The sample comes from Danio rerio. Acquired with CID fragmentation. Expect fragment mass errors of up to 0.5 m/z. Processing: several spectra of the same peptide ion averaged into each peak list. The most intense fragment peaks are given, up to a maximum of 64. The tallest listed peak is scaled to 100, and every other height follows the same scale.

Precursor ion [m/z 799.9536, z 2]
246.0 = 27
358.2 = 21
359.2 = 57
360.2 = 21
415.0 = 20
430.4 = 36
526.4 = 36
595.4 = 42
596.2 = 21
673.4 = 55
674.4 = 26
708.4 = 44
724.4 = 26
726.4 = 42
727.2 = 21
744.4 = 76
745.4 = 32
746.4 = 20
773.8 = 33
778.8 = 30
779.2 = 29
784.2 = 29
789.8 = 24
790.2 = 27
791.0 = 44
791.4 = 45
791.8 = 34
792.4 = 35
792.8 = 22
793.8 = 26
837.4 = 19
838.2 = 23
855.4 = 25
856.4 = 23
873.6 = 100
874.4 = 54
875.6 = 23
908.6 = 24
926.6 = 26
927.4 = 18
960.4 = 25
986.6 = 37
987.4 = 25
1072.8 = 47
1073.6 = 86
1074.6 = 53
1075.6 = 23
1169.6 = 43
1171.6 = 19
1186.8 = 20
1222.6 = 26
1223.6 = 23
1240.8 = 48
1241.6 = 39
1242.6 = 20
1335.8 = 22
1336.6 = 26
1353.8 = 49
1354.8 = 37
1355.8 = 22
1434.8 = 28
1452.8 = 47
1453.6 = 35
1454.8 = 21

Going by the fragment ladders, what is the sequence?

From precursor m/z 799.9536 and charge 2+, the neutral mass comes to 1597.893 Da.

y ladder (C-terminus first), start = water + proton (19.018):
y2 246.0: +227.0 = a gap that may be A + R, or K/Q + V, or L/I + N (this step gives no order)
y3 359.2: +113.2 = L/I
y4 430.4: +71.2 = A
y6 673.4: +243.0 = a gap that may be D + K/Q, or E + N, or G + W, or R + S (this step gives no order)
y7 744.4: +71.0 = A
y8 873.6: +129.2 = E
y9 986.6: +113.0 = L/I
y10 1073.6: +87.0 = S
y11 1186.8: +113.2 = L/I
Intact peptide (MH+) less the final y ion: 412.1 = an unresolved gap

b ions in order from the N-terminus, measured from a proton (1.007):
b 526.4: +525.4 = an unresolved gap
b 726.4: +200.0 = a gap that may be A + E, or C + P, or L/I + S, or T + V (this step gives no order)
b 855.4: +129.0 = E
b 926.6: +71.2 = A
b 1169.6: +243.0 = a gap that may be D + K/Q, or E + N, or G + W, or R + S (this step gives no order)
b 1240.8: +71.2 = A
b 1353.8: +113.0 = L/I
b 1452.8: +99.0 = V
Delta mass, final b ion to full peptide (MH+ minus water): 128.1 = K/Q

What the steps support is {412.1}LSLEA{243.0}ALV(K/Q); they leave the rest open. L is written for L/I.

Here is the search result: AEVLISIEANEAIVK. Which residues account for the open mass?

412.1: AEVL, 412.232 by calculation
243.0: NE, 243.086 by calculation
Its calculated mass is 1597.893 Da, and the precursor gives 1597.893.

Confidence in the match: firm, 99%
Peak identities:
246.0 y2
359.2 y3
430.4 y4
526.4 b5
595.4 b6-H2O
673.4 y6
674.4 y6 isotope
708.4 b7-H2O
726.4 b7
744.4 y7
745.4 y7 isotope
791.4 prec-H2O 2+
837.4 b8-H2O
855.4 b8
873.6 y8
874.4 y8 isotope
908.6 b9-H2O
926.6 b9
927.4 b9 isotope
986.6 y9
987.4 y9 isotope
1073.6 y10
1074.6 y10 isotope
1169.6 b11
1186.8 y11
1222.6 b12-H2O
1240.8 b12
1335.8 b13-H2O
1336.6 b13-NH3
1353.8 b13
1354.8 b13 isotope
1434.8 b14-H2O
1452.8 b14